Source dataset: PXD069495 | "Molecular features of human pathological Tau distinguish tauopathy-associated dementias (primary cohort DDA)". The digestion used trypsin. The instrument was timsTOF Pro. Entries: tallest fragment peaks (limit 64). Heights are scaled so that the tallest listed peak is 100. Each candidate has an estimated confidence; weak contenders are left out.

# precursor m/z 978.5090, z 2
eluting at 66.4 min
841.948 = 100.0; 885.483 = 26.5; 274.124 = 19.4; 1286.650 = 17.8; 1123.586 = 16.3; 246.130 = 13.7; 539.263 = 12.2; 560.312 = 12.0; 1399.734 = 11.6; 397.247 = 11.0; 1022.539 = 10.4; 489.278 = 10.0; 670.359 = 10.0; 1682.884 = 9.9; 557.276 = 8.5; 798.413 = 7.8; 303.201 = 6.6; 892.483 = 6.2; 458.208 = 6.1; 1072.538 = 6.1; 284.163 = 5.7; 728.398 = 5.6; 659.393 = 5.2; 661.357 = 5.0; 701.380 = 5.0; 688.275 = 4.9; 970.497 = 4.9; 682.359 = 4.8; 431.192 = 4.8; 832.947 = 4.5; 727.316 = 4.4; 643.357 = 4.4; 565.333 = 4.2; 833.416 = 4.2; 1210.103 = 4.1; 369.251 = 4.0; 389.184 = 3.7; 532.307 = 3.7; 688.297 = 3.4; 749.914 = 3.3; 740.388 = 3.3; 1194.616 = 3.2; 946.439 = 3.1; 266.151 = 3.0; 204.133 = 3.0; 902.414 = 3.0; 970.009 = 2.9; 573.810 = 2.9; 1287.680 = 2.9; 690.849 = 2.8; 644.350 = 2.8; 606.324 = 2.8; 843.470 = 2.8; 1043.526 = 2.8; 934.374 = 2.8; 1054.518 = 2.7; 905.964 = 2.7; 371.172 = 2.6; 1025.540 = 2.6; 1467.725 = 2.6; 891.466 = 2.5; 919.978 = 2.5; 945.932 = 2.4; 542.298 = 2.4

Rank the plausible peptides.
C[+71.0371]VPSVIYTHPEVAWVGK (confidence 99%)

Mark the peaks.
* 204.133 = y2
* 246.130 = a2
* 274.124 = b2
* 303.201 = y3
* 371.172 = b3
* 397.247 = int PSVI
* 458.208 = b4
* 489.278 = y4
* 539.263 = b5-H2O
* 557.276 = b5
* 560.312 = y5
* 659.393 = y6
* 661.357 = int PSVIYT
* 670.359 = b6
* 682.359 = int PEVAWV
* 749.914 = y13²⁺
* 832.947 = y15-H2O²⁺
* 833.416 = b7
* 841.948 = y15²⁺
* 885.483 = y8
* 891.466 = y16²⁺
* 970.009 = precursor-NH3²⁺
* 1022.539 = y9
* 1123.586 = y10
* 1286.650 = y11
* 1399.734 = y12
* 1467.725 = b13
* 1682.884 = y15

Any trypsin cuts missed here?
No.

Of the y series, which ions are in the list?
y2, y3, y4, y5, y6, y8, y9, y10, y11, y12, y13, y15 and y16.